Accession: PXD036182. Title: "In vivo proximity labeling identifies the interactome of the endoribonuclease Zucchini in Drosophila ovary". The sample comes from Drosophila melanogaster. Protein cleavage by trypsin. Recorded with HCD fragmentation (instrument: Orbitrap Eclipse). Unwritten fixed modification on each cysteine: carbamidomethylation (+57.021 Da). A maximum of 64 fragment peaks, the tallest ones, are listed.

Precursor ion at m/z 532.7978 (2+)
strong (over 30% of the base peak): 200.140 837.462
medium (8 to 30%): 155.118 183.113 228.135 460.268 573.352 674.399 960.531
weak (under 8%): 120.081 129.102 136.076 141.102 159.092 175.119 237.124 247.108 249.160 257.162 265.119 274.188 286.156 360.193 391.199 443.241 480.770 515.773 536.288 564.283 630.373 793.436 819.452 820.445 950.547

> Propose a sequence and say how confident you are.
NIYTLWVR, 99%

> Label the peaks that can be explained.
136.076 [immonium Y], 159.092 [immonium W], 175.119 [y1+], 200.140 [a2+], 228.135 [b2+], 237.124 [int YT-CO], 247.108 [int YT-H2O], 257.162 [y2-NH3+], 265.119 [int YT], 274.188 [y2+], 286.156 [int WV], 391.199 [b3+], 443.241 [y3-NH3+], 460.268 [y3+], 564.283 [int YTLW], 573.352 [y4+], 674.399 [y5+], 819.452 [y6-H2O+], 837.462 [y6+], 950.547 [y7+]